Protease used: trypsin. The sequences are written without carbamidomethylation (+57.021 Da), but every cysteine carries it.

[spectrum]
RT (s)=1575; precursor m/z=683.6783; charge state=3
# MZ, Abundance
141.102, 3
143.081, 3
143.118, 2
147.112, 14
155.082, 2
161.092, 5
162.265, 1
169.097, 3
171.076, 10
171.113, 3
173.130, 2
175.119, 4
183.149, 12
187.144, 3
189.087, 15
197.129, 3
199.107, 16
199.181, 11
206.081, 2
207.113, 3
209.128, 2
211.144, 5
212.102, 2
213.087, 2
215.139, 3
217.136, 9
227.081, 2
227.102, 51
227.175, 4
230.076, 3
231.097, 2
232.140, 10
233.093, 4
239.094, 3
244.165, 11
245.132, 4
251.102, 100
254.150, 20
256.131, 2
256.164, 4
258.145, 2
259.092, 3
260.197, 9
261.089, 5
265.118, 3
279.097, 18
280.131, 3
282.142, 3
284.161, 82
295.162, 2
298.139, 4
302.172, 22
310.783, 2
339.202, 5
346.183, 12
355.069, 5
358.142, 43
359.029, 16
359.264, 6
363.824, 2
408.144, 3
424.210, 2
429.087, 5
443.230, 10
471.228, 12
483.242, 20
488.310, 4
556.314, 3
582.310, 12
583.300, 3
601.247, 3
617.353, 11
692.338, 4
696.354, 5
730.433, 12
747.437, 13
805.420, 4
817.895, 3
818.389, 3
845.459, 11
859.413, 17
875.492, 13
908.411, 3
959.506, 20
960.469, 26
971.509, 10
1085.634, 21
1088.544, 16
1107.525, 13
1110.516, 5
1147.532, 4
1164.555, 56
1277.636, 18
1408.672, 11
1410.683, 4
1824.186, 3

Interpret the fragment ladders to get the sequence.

The precursor ion at m/z 683.6783 carries charge 3+, so its neutral mass is 2048.013 Da.

y series, read from the C-terminus, starting from water plus a proton (19.018):
y1 175.119: +156.101 = R
y2 232.140: +57.021 = G
y3 346.183: +114.043 = N
y4 483.242: +137.059 = H
y5 582.310: +99.068 = V
y6 696.354: +114.044 = N
y7 859.413: +163.059 = Y
y8 960.469: +101.056 = T
y9 1107.525: +147.056 = F
y10 1164.555: +57.030 = G
y11 1277.636: +113.081 = L/I
y12 1408.672: +131.036 = M
Remainder from the last y ion to MH+: 640.35 = a gap, left open

b-ion ladder, read starting at the N-terminus, from a single proton (1.007):
b2 189.087: +188.080 = tentatively G + M, or S + T, order unknown
b3 302.172: +113.085 = L/I

b 302.172 plus y 1408.672 differs from the neutral mass plus two protons by 339.18 = a gap, left open

Result: <188.080>L<339.18>MLGFTYNVHNGR, incomplete where a mass is shown. Read L as L or I.

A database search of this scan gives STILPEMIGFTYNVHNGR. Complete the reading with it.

The gap of 188.080 is ST, calculated 188.080.
The gap of 339.18 is LPE, calculated 339.179.
The whole peptide comes to 2048.015 Da, against 2048.013 measured.

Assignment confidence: high
Annotated peaks:
| m/z | ion |
|---|---|
| 175.119 | y1 |
| 232.140 | y2 |
| 346.183 | y3 |
| 483.242 | y4 |
| 582.310 | y5 |
| 696.354 | y6 |
| 859.413 | y7 |
| 960.469 | y8 |
| 1107.525 | y9 |
| 1164.555 | y10 |
| 1277.636 | y11 |
| 1408.672 | y12 |
| 817.895 | y14++ |
| 189.087 | b2 |
| 302.172 | b3 |
| 1147.532 | y10-NH3 |
| 171.076 | b2-H2O |
| 284.161 | b3-H2O |
| 161.092 | a2 |
| 358.142 | int(PEM) |
| 471.228 | int(LPEM) |
| 818.389 | y14++ isotope |
Further peaks fit a co-eluting peptide: DYENDLEEVLK (2+, m/z 683.82): y1 147.112, y2 260.197, b2 279.097, y3 359.264, b3 408.144, y4 488.310, y5 617.353, y6 730.433, y7 845.459, y8 959.506, y9 1088.544